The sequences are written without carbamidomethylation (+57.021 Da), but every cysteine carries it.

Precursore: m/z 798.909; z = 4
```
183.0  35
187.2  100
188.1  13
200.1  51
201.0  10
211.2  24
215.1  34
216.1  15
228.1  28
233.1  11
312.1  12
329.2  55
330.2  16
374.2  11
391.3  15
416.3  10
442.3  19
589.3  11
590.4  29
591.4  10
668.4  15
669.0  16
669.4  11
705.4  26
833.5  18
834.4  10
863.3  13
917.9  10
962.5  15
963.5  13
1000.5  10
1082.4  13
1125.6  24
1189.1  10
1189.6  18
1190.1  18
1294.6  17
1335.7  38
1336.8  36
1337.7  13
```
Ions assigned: y4 at 416.3, y6 at 590.4, y7 at 705.4, y8 at 833.5, y9 at 962.5, y10 at 1125.6, y12 at 1335.7, y12^2 at 668.4, y18^2 at 1000.5, y21^2 at 1189.6, y23^2 at 1294.6, y24^3 at 917.9, b2 at 215.1, b3 at 329.2, b4 at 442.3, y2-18 at 228.1, b3-17 at 312.1, a2 at 187.2, y6 13C at 591.4, y8 13C at 834.4, y12 13C at 1336.8
Best match: TINLYPLTN[Deamidated]YTFGTKEPLYEKDSSVAAR - low, 60%

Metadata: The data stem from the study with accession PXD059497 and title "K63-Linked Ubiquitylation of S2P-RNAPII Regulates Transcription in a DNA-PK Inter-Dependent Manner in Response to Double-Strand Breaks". The sample was prepared from Homo sapiens. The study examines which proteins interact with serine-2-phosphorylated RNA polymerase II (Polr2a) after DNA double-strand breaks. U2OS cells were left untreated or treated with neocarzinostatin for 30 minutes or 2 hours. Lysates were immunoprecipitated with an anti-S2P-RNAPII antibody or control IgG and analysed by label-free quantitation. The sample: strain: U2OS; material: cell lysate immunoprecipitate; treatment: neocarzinostatin; time: 2 h; antibody: S2P-RNAPII; extract: immunoprecipitation, on-bead digestion. Enzymatic digestion was performed using trypsin. These are HCD spectra acquired on Orbitrap Fusion Lumos. Fragments were measured at unit resolution, so match them within 0.5 m/z.